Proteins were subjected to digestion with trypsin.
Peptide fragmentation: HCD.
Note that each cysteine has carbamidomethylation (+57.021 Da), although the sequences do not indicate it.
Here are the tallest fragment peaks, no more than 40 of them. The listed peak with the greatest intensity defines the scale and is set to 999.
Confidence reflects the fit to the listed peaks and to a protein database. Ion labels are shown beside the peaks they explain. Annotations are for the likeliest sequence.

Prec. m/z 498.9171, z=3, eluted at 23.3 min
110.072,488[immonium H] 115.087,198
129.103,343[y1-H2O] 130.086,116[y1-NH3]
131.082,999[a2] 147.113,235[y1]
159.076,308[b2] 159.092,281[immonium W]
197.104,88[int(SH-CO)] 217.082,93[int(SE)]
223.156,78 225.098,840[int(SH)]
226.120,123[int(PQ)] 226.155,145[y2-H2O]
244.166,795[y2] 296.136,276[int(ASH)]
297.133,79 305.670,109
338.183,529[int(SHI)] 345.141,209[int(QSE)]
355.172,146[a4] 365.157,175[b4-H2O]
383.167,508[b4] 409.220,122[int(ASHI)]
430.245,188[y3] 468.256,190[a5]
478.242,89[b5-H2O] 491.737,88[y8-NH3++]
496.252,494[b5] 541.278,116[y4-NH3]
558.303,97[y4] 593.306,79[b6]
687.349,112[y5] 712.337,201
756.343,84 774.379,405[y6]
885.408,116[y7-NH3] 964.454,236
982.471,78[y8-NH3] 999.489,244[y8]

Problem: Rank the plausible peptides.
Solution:
1. SASHIPQSEQWPK, firm, 99%

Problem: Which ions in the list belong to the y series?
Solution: y1, y2, y3, y4, y5, y6 and y8.